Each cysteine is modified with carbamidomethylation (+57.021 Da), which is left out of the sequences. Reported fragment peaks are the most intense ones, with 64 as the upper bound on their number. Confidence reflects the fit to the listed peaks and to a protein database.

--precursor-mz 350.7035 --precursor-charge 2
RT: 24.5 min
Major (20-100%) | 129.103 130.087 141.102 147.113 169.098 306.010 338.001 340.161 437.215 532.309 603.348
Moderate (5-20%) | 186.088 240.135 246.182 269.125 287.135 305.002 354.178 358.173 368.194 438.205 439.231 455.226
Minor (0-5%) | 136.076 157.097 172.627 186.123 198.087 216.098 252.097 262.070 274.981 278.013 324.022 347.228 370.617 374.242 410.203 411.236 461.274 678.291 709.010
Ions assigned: y1-H2O at 129.103, y1-NH3 at 130.087, a2 at 141.102, y1 at 147.113, b2 at 169.098, int AN at 186.088, int NT-H2O at 198.087, int NT at 216.098, b3 at 240.135, y2 at 246.182, int ANT-H2O at 269.125, int ANT at 287.135, y3 at 347.228, b4 at 354.178, int AANT at 358.173, b5-H2O at 437.215, b5 at 455.226, y4 at 461.274, y5 at 532.309, y6 at 603.348
Proposed peptide: PAANTVK
Confidence in the match: firm, 99%
Mods: none | Formula: C30H53N9O10 | Calculated mass: 699.3915 Da | Matched intensity: 73% | Species: Homo sapiens | Order not shown by the fragments: none

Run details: Source organism: Homo sapiens. Fragmentation was carried out by HCD.